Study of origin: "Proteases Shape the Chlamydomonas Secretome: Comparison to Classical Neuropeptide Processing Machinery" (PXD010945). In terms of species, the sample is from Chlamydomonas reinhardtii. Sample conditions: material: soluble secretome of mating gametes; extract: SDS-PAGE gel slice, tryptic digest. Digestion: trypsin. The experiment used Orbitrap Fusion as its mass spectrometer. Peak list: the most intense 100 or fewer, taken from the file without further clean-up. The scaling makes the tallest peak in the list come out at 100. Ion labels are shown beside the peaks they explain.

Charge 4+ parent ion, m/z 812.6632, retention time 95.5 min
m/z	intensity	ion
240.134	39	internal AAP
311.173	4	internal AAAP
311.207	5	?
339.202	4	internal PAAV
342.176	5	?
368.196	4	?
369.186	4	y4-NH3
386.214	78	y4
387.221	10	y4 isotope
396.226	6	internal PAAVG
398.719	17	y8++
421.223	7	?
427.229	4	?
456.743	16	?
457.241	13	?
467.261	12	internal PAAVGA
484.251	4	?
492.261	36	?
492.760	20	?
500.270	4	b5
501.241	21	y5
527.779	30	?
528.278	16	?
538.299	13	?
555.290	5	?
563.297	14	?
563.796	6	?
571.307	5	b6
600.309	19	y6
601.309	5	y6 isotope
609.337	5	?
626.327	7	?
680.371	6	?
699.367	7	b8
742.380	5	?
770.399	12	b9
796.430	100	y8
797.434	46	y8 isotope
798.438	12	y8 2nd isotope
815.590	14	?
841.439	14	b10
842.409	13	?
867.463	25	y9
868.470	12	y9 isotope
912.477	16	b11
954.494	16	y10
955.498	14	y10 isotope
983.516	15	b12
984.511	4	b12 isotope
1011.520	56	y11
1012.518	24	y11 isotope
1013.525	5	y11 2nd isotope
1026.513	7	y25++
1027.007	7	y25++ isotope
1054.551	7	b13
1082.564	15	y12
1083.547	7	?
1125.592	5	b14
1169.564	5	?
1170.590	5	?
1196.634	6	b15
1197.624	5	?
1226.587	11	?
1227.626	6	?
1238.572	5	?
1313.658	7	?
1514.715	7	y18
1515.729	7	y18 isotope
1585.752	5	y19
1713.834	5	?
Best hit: VLSEAAGAAAAAAAAPAAVGAAGGSSGSAGSAPVVDGPGR [high, 99%]
Mods: none
Elemental formula: C135H223N43O50
Theoretical neutral mass: 3246.6229 Da
Cleavages seen: 20 of 39
Taxon: Chlamydomonas reinhardtii
Observed mass: 3246.624 Da